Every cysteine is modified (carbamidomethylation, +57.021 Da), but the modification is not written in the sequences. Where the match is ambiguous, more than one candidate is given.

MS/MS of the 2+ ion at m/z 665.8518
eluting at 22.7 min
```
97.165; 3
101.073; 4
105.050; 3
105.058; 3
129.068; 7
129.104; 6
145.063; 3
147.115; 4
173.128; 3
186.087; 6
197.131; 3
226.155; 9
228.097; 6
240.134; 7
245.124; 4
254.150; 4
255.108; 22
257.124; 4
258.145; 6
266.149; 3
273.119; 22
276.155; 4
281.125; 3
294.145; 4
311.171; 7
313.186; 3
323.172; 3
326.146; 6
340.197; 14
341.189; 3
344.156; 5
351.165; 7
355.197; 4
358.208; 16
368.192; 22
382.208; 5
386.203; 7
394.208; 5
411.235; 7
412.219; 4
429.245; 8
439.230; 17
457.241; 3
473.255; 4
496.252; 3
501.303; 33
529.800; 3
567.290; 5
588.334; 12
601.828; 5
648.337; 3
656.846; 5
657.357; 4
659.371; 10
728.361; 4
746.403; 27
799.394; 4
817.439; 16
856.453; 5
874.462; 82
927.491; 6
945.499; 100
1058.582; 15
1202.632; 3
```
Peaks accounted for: y1 +K (147.12), y2 +E (276.16), y4 +PK (501.30), y5 +S (588.33), y6 +A (659.37), y7 +S (746.40), y8 +A (817.44), y9 +G (874.46), y10 +A (945.50), y10++ (473.26), y11 +I (1058.58), y11++ (529.80), y13 +GS (1202.63), b2 +GA (129.07), b3 +G (186.09), b4 +S (273.12), b5 +I (386.20), b6 +A (457.24), y2-H2O (258.15), y9-H2O (856.45), y10-H2O (927.49), b4-H2O (255.11), b5-H2O (368.19), b6-H2O (439.23), b7-H2O (496.25), b8-H2O (567.29), a2 (101.07), a4 (245.12), a5 (358.21), a6 (429.25), p-H2O++ (656.85), internal PK (226.16), internal SPK (313.19), internal PKE (355.20)
Best candidate: GAGSIAGASASPKEK
Chance of being right: 0.99
Calculated monoisotopic mass: 1329.6888 Da
Precursor mass error: +0.2 ppm
Matched intensity: 78%
Organism: Homo sapiens
Order not shown by the fragments: G1-A2, P12-K13

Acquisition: The sample comes from Homo sapiens. Recorded for this sample: material: healthy skin; clinical group: healthy volunteer. For digestion, trypsin was used. The instrument in this experiment was Q Exactive; ions were fragmented by HCD.